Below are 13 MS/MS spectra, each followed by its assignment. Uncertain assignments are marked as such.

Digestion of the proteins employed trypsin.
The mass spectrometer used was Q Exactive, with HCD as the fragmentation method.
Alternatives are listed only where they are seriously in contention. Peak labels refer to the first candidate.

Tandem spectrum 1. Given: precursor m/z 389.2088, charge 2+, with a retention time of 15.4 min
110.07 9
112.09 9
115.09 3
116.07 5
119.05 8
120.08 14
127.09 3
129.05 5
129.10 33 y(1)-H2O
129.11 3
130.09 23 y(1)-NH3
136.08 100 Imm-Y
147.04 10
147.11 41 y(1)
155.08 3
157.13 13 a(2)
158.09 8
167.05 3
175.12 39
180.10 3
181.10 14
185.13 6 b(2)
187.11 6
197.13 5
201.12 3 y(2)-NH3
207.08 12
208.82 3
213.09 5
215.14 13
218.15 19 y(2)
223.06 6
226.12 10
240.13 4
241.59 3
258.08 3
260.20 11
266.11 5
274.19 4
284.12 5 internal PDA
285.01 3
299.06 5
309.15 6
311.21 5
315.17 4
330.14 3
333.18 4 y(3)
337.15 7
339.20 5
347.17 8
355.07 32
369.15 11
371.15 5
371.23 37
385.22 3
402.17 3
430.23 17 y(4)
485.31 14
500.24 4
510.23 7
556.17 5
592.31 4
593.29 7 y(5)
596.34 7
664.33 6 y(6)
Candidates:
  IAYPDAK [90%]
Mods: none
Calculated mass: 776.4069 Da
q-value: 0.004
Precursor neutral mass: 776.403 Da

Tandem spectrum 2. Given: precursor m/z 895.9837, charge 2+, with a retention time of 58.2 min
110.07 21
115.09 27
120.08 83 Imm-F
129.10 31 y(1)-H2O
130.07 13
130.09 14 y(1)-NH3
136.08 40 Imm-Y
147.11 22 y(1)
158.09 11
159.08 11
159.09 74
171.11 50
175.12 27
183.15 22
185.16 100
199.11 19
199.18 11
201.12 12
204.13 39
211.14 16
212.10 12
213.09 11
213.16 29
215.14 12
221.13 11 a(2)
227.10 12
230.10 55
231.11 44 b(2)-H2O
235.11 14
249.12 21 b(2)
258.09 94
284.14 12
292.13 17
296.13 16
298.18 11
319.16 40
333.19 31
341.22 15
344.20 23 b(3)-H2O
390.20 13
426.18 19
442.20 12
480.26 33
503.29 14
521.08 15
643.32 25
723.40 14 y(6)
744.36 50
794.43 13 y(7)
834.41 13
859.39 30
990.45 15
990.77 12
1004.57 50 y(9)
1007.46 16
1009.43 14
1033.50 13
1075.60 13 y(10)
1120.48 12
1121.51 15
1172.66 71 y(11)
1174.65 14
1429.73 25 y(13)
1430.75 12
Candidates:
  FTLPC[+57.0215]PAPLAAYQTLK [95%]
Mods: carbamidomethylation on C5
Calculated mass: 1789.9437 Da
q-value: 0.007
Precursor neutral mass: 1789.953 Da

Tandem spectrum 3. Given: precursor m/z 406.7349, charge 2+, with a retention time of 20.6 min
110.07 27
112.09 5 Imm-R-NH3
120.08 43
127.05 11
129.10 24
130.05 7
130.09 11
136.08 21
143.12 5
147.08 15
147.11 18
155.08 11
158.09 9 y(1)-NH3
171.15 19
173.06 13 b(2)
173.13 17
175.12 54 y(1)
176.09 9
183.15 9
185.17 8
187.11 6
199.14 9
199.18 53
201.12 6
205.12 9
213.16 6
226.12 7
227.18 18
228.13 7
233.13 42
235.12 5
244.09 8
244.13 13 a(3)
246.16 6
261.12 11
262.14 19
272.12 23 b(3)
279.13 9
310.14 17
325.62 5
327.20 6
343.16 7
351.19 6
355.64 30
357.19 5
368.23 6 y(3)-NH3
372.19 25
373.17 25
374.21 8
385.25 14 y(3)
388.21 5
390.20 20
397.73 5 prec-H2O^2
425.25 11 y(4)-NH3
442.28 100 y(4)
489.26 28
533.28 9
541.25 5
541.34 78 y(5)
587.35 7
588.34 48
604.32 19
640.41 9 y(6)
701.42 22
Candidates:
  GDVVGPIR [85%]
Mods: none
Calculated mass: 811.4552 Da
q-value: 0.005
Precursor neutral mass: 811.455 Da

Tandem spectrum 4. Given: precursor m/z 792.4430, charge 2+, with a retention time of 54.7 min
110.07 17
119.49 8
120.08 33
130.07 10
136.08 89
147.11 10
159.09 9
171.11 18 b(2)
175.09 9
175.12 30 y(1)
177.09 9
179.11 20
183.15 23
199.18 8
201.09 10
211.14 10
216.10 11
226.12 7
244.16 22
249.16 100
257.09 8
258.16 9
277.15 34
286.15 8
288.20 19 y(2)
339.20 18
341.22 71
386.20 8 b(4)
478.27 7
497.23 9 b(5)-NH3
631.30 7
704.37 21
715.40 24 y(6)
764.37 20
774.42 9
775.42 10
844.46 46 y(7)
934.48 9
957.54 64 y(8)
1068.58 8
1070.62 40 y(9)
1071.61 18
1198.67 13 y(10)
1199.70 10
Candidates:
  VANTQLIEALNEIR [99%]
Mods: none
Calculated mass: 1582.8679 Da
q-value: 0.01
Precursor neutral mass: 1582.871 Da

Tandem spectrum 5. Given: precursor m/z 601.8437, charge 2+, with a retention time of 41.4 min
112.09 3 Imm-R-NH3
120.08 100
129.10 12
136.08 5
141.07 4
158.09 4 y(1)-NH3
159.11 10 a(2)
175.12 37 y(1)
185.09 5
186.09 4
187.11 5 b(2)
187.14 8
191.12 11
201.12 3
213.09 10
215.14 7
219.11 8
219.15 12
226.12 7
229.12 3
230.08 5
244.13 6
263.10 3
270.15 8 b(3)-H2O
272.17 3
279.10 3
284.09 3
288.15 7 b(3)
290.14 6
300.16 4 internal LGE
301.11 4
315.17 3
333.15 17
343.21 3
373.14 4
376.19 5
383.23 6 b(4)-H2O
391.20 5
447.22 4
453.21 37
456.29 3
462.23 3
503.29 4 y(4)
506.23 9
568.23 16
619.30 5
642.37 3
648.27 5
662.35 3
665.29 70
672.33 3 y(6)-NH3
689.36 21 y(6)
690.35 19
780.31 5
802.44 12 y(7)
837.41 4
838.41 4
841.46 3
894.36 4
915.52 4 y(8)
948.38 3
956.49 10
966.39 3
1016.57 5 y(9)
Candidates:
  SVTLLGETLNR [85%]
Mods: none
Calculated mass: 1201.6667 Da
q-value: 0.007
Precursor neutral mass: 1201.673 Da

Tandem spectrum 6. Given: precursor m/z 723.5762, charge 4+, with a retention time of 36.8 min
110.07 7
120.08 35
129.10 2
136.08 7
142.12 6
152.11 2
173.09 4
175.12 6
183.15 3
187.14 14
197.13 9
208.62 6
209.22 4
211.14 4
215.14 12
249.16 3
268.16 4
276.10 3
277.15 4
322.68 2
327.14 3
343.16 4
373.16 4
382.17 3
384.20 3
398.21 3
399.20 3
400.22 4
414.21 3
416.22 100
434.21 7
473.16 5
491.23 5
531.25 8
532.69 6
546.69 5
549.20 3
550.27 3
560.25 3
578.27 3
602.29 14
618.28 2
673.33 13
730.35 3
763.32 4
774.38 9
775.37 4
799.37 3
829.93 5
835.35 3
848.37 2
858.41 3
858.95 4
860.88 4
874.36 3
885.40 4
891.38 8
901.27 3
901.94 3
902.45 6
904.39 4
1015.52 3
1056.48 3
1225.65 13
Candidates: not identified
Precursor neutral mass: 2890.276 Da

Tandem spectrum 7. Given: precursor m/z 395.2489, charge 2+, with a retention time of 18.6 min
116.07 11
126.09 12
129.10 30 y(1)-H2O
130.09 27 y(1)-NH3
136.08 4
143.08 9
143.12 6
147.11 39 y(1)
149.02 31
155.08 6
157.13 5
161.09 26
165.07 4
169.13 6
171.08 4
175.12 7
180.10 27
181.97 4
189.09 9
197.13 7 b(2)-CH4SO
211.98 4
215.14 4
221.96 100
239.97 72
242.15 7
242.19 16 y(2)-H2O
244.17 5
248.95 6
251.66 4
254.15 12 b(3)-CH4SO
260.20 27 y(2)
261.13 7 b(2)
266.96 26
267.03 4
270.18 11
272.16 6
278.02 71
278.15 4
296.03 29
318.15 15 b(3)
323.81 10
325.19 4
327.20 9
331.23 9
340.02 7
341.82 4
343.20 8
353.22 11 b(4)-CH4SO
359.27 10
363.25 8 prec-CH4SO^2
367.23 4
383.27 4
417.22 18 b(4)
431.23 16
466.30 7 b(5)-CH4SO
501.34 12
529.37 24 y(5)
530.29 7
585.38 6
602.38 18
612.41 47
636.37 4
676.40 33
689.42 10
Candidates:
  M[+15.9949]IGVLIK [80%]
Precursor neutral mass: 788.483 Da

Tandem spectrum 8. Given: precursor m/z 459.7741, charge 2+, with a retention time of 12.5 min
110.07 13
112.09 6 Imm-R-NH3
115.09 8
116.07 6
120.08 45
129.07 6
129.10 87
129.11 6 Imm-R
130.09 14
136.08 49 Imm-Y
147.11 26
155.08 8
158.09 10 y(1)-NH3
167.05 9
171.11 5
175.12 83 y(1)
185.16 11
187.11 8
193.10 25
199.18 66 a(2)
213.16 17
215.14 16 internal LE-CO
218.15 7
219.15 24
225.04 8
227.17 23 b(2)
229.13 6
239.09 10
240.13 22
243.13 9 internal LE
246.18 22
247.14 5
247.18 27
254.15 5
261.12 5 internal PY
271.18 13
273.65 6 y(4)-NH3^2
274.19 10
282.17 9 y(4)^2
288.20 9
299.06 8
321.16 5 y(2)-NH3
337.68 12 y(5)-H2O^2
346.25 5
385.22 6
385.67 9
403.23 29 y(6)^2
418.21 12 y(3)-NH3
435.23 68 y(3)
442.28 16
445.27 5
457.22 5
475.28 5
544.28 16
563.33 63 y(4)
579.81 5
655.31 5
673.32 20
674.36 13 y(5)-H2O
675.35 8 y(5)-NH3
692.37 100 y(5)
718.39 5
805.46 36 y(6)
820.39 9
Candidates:
  ILEKPYR [85%]
Mods: none
Calculated mass: 917.5335 Da
Precursor neutral mass: 917.534 Da

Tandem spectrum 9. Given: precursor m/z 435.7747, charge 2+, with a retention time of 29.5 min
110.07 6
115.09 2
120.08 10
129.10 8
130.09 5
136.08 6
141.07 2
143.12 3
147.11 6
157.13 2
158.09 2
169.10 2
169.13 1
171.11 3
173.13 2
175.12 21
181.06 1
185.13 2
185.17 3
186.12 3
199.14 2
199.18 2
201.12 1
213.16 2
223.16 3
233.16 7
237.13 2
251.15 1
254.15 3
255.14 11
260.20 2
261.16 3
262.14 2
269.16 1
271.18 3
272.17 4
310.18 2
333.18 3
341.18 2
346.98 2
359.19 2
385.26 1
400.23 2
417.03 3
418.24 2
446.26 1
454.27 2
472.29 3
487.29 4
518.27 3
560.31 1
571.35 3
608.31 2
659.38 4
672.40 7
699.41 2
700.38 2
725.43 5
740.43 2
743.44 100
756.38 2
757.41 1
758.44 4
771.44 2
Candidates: unknown
Precursor neutral mass: 869.535 Da

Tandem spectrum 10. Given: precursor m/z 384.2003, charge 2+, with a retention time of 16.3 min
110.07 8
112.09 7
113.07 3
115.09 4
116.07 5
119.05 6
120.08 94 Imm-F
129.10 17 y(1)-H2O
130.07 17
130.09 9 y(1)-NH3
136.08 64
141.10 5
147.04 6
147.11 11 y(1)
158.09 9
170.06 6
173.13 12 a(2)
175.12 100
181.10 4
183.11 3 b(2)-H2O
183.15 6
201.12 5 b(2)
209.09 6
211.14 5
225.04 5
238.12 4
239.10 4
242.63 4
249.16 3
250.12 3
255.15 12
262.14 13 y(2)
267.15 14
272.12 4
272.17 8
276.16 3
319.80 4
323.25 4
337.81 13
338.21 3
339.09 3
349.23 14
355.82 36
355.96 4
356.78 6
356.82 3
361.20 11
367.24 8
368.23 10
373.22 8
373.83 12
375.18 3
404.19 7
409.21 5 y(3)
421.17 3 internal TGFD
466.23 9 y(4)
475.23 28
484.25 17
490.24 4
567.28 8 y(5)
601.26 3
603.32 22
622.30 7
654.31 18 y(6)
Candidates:
  LSTGFDK [95%]
Mods: none
Calculated mass: 766.3861 Da
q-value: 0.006
Precursor neutral mass: 766.386 Da

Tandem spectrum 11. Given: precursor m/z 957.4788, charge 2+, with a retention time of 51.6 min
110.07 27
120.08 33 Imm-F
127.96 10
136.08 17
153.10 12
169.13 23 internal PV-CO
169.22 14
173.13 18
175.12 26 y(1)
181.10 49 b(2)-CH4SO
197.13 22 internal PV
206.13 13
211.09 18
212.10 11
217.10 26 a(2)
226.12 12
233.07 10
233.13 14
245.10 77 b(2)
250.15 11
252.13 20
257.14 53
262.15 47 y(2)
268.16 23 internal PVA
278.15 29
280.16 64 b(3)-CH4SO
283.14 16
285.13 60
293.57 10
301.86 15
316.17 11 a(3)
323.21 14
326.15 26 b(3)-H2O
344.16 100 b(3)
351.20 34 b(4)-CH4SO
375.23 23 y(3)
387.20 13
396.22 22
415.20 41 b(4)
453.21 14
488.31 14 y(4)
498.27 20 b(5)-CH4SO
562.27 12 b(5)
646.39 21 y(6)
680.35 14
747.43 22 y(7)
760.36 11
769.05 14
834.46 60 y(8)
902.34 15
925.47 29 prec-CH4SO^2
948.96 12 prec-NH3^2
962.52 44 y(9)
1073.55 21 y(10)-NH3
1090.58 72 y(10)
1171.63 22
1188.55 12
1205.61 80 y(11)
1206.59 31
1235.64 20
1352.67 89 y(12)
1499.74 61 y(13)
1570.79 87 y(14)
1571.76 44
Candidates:
  M[+15.9949]PVAFFDQQSTGTLLSR [99%]
Mods: oxidation on M1
Calculated mass: 1912.9353 Da
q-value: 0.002
Precursor neutral mass: 1912.943 Da

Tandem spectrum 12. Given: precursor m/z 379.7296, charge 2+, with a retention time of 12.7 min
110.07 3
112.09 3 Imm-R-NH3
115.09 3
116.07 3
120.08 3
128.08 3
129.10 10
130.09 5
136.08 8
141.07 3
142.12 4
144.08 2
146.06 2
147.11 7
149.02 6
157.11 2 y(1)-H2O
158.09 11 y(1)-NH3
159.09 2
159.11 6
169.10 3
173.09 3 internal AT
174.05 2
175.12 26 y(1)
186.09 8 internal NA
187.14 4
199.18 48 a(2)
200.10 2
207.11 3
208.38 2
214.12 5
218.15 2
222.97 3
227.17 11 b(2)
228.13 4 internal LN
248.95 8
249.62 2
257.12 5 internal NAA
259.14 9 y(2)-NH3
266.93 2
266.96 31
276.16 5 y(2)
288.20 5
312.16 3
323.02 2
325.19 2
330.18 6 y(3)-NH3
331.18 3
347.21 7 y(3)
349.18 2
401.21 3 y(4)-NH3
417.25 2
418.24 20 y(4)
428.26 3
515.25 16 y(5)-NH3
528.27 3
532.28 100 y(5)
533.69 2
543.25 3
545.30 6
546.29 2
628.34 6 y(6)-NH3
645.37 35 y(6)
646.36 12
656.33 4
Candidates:
  ILNAATR [95%]
Mods: none
Calculated mass: 757.4446 Da
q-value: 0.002
Precursor neutral mass: 757.445 Da

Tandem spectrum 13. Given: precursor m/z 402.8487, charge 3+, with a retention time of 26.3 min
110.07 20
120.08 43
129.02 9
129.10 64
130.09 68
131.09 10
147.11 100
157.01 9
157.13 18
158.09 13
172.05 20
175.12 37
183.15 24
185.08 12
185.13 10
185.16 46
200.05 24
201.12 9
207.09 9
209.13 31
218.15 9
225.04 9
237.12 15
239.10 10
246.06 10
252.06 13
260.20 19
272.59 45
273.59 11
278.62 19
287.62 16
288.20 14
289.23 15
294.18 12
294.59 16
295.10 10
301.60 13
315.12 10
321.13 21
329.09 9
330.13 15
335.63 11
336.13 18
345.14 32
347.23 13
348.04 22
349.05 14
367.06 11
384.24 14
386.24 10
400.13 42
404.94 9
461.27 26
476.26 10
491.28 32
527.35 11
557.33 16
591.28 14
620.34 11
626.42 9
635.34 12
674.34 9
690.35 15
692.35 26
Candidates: unidentified
Precursor neutral mass: 1205.524 Da